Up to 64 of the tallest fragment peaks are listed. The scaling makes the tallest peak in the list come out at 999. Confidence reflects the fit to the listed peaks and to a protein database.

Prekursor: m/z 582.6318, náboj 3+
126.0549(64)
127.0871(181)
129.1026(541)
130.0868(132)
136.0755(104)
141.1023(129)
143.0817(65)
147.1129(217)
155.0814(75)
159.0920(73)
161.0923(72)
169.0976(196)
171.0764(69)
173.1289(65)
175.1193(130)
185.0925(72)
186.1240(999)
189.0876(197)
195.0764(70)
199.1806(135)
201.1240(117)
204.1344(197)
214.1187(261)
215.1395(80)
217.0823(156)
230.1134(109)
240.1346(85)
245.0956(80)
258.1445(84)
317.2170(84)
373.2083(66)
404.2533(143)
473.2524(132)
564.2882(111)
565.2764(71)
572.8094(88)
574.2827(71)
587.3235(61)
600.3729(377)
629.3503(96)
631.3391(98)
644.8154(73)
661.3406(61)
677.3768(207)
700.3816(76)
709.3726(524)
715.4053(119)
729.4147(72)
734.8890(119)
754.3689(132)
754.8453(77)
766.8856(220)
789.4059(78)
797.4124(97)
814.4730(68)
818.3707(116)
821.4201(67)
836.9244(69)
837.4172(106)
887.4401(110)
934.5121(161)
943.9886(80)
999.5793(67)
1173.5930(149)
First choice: NVDPM(+15.99)SSGKVDPVSLGK, 99%
Modifications: oxidation on M5
Theoretical neutral mass: 1744.8666 Da
Mass error: +4.0 ppm
Matched intensity: 52%
Cleavages seen: 11 of 16
From protein: G protein-regulated inducer of neurite outgrowth 1 (GPRIN1, Q7Z2K8)
Taxon: Homo sapiens
Observed mass: 1744.874 Da
Ion assignments:
mz,ion
129.1026,y1-H2O+
130.0868,y1-NH3+
147.1129,y1+
186.1240,a2+
204.1344,y2+
214.1187,b2+
240.1346,internal SLG-H2O
258.1445,internal SLG
317.2170,y3+
404.2533,y4+
473.2524,y14+++
587.3235,y12++
600.3729,y6+
677.3768,y14-CH4SO++
709.3726,y14++
715.4053,y7+
734.8890,y15-CH4SO++
766.8856,y15++
814.4730,y8+
999.5793,y10+

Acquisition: Species listed for the study: Homo sapiens and Mus musculus. PSD fractionation (sucrose/Triton/deoxycholate) or antibody immunoprecipitation from cortex lysate; SDS-PAGE, gel slices trypsin-digested, peptides extracted, stage-tip desalting; nanoLC (EASY-nLC1200) on Q Exactive Plus Orbitrap. The sample: strain: hiPSC-derived induced neurons; material: induced neurons; time: 3 weeks; extract: postsynaptic density fraction. Cleavage enzyme: trypsin. Fragmentation was done with HCD.